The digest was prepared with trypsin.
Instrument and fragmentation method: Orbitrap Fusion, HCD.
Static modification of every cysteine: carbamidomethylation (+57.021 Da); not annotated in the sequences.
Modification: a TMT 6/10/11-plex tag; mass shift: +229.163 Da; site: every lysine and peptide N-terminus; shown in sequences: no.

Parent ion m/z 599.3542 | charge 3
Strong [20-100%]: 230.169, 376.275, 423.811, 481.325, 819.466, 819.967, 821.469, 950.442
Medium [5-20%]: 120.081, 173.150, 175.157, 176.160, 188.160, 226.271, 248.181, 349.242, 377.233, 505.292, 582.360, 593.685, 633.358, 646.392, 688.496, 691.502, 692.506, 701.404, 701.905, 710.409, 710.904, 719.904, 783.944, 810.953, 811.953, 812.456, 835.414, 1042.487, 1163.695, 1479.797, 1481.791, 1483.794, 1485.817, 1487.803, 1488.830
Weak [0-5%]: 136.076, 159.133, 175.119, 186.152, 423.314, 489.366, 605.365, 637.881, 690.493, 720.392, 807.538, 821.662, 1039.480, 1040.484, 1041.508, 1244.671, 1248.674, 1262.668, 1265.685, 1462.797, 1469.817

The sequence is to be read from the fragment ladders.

For precursor m/z 599.3542 and charge 3+: neutral mass 1795.041 Da.

Here is the b series, read from the N-terminus and starting from a proton (1.007):
b1 377.233: +376.226 = F with the terminal +229.16
b2 505.292: +128.059 = Q
b3 633.358: +128.066 = Q
b4 720.392: +87.034 = S
b5 835.414: +115.022 = D
b6 950.442: +115.028 = D
End of the b ladder to MH+ - H2O: 827.60 = a stretch of undetermined residues

Putting the steps together: FQQSDD[827.60]. This is not a full sequence.

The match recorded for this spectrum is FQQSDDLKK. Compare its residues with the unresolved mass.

The gap of 827.60 is LK[+229.1629]K[+229.1629], calculated 827.600.
Its calculated mass is 1795.045 Da, and the precursor gives 1795.041.

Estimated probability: 0.99
Fragment assignments: 376.275: y1 | 423.811: y3++ | 481.325: y4++ | 1163.695: y6 | 582.360: y6++ | 646.392: y7++ | 710.409: y8++ | 377.233: b1 | 505.292: b2 | 633.358: b3 | 720.392: b4 | 835.414: b5 | 950.442: b6 | 710.904: b8++ | 637.881: y7-NH3++ | 701.404: y8-H2O++ | 701.905: y8-NH3++ | 349.242: a1 | 605.365: a3 | 593.685: precursor-NH3+++ | 120.081: imm F | 230.169: tag ion